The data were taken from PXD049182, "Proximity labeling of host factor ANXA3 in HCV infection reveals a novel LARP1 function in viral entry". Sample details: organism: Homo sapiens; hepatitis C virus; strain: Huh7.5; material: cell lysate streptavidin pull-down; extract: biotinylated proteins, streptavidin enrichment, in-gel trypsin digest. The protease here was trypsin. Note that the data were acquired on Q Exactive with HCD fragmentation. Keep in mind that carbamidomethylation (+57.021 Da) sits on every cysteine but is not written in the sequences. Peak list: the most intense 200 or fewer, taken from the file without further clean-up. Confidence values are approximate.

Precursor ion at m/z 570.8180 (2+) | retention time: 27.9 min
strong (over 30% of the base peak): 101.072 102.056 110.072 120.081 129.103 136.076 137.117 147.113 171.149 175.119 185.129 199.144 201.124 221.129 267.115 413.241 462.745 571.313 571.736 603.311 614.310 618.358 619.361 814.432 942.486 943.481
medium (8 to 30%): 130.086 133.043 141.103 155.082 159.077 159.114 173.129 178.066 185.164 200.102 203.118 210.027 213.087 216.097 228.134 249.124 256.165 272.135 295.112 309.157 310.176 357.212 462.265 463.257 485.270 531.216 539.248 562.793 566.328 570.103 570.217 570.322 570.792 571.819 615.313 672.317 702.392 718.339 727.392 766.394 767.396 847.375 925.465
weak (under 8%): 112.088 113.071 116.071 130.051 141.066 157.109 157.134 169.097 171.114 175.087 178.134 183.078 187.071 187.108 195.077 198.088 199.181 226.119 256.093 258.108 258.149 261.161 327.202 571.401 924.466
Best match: VVQSLEQTAR(+10.01) - almost certain, 99%
Mods: a heavy SILAC label on R10
Theoretical neutral mass: 1139.6174 Da
Precursor error: +3.5 ppm
Bonds covered: 8 of 9
Measured neutral mass: 1139.621 Da
Stretches of unproven order: none
Assigned peaks: 185.129 y1+ | 256.165 y2+ | 357.212 y3+ | 485.270 y4+ | 614.310 y5+ | 727.392 y6+ | 814.432 y7+ | 942.486 y8+ | 199.144 b2+ | 327.202 b3+ | 924.466 y8-H2O+ | 925.465 y8-NH3+ | 462.745 y8-H2O++ | 310.176 b3-NH3+ | 171.149 a2+ | 101.072 Imm-Q | 102.056 Imm-E | 615.313 y5+ M+1 | 943.481 y8+ M+1